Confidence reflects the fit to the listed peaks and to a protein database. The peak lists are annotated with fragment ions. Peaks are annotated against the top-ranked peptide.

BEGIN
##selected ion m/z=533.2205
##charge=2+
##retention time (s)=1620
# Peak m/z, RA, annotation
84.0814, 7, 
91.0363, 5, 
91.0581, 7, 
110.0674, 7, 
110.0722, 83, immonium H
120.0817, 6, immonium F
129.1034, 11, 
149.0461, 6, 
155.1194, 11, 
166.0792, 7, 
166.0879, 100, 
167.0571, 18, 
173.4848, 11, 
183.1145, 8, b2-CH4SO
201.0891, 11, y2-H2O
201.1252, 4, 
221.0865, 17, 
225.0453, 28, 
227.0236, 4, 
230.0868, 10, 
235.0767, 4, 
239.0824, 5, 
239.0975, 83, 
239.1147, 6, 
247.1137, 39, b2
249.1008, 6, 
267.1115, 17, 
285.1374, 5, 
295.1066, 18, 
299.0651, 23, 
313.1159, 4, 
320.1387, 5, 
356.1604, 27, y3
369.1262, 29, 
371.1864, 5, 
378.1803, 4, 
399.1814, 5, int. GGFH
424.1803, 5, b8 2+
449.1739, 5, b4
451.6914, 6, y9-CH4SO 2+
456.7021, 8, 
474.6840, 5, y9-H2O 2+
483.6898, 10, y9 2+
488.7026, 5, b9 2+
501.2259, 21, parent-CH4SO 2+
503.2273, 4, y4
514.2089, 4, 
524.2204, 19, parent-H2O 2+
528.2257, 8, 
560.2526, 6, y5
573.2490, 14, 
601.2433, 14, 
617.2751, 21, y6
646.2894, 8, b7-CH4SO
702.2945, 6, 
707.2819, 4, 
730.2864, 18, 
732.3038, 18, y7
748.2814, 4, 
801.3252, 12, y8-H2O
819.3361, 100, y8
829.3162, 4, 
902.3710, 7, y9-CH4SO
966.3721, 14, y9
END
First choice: VM(+15.99)SDGGFHEA (0.99)
Molecular formula: C44H64N12O17S
Calculated mass: 1064.4233 Da
Precursor error: +2.9 ppm
Matched intensity: 45%
From protein: Importin subunit alpha-5 (KPNA1, P52294)
Species: Homo sapiens
Residues the ladder does not order: none

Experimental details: Sample origin: Homo sapiens. The study characterises the HLA class I immunopeptidome of an Ewing sarcoma cell line expressing HLA-A*02:01 to find presented epitopes of the tumour-associated antigen LOXHD1. Cells were analysed before and after interferon gamma exposure, and the eluted peptides were fractionated into pools before LC-MS. The sample: run type: fraction series; strain: SK-N-MC expressing HLA-A*02:01; material: cells; health: Ewing sarcoma; treatment: interferon gamma; dose: 100 IU/mL; time: 24 h; extract: HLA class I peptides (bb7.2 immunoprecipitation); fraction: 2. The spectra come from peptides that were not subjected to protease digestion. The spectra come from Orbitrap Fusion, and fragmentation was by HCD.